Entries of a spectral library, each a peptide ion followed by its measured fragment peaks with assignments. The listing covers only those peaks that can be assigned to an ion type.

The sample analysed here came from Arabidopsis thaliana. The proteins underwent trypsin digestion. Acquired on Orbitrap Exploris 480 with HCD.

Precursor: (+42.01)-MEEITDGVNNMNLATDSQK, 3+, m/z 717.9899
129.10 507 y1-H2O
146.06 348 a1
147.11 484 y1
174.06 999 b1
259.09 865 internal EE
274.10 333 internal TDG
303.10 683 b2
362.20 277 y3
432.14 669 b3
578.28 440 y5
649.32 818 y6
762.41 567 y7
876.45 750 y8
1007.50 292 y9
1235.58 370 y11
Estimated probability: 0.99

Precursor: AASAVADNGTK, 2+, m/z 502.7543
129.10 222 y1-H2O
131.08 182 internal AS-CO
141.07 46 internal AS-H2O
143.08 532 b2
143.12 66 internal AV-CO
147.11 85 y1
159.08 285 internal AS
171.11 79 internal AV
212.10 336 b3-H2O
230.11 222 b3
240.13 63 internal SAV-H2O
248.16 75 y2
258.15 62 internal SAV
283.14 223 b4-H2O
301.15 146 b4
382.21 45 b5-H2O
402.20 45 y4-NH3
419.23 265 y4
517.22 63 y5-NH3
534.25 276 y5
605.29 999 y6
686.35 55 y7-H2O
704.36 744 y7
775.40 309 y8
844.42 52 y9-H2O
862.43 495 y9
Estimated probability: 0.99

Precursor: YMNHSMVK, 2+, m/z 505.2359
129.10 326 y1-H2O
130.09 348 y1-NH3
136.08 999 immonium Y
147.11 427 y1
225.10 48 internal HS
246.18 107 y2
252.11 83 internal NH
267.12 536 a2
295.11 67 b2
339.14 84 internal NHS
349.67 48 y6-NH3²⁺
358.18 92 y6²⁺
383.15 40 internal MNH
423.70 123 y7²⁺
455.21 62 internal HSMV
464.25 170 y4
470.18 105 internal MNHS
601.31 131 y5
615.24 47 b5-H2O
633.25 127 b5
697.35 51 y6-H2O
698.33 72 y6-NH3
715.36 390 y6
746.28 97 b6-H2O
764.29 120 b6
829.37 48 y7-NH3
846.40 219 y7
863.36 50 b7
Estimated probability: 0.90

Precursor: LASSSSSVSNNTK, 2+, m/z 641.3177
129.10 65 y1-H2O
147.08 142 internal SS-CO
147.11 69 y1
157.06 93 internal SS-H2O
157.13 947 a2
159.08 88 internal AS
175.07 153 internal SS
185.13 932 b2
254.15 93 b3-H2O
272.16 233 b3
341.18 100 b4-H2O
345.18 120 y3-NH3
362.20 87 y3
428.22 56 b5-H2O
459.22 71 y4-NH3
476.25 175 y4
545.27 58 y5-H2O
546.25 91 y5-NH3
563.28 739 y5
662.35 323 y6
749.38 553 y7
836.41 724 y8
905.43 80 y9-H2O
923.45 579 y9
992.47 66 y10-H2O
1010.48 427 y10
1079.51 86 y11-H2O
1080.49 108 y11-NH3
1097.51 999 y11
1168.55 344 y12
Estimated probability: 0.99

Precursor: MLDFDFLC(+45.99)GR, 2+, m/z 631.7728
120.08 293 immonium F
217.14 999 a2
232.14 76 y2
245.13 127 b2
360.16 205 b3
364.11 65 y3-NH3
381.14 114 y3
491.22 45 internal LDFD
494.22 140 y4
641.29 444 y5
756.32 309 y6
903.39 400 y7
1018.41 823 y8
1131.50 217 y9
Estimated probability: 0.99

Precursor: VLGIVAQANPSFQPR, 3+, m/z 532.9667
120.08 71 immonium F
143.12 103 internal LG-CO
157.10 32 internal PS-CO
171.11 110 internal LG
185.09 38 internal PS
185.17 478 a2
186.09 40 internal AN
200.10 110 internal AQ
213.16 226 b2
255.15 52 y2-NH3
270.18 260 b3
272.17 142 y2
284.20 49 internal LGI
299.17 64 internal VAQ
341.22 86 internal GIVA
355.27 83 a4
366.20 190 y6²⁺
370.21 32 internal VAQA
383.27 89 b4
400.23 59 y3
460.22 35 internal PSFQ
482.33 49 b5
547.30 183 y4
553.37 42 b6
634.33 228 y5
713.37 50 y6-H2O
714.36 36 y6-NH3
731.38 999 y6
845.43 164 y7
916.47 168 y8
1027.50 31 y9-NH3
1044.52 80 y9
1115.56 84 y10
Estimated probability: 0.99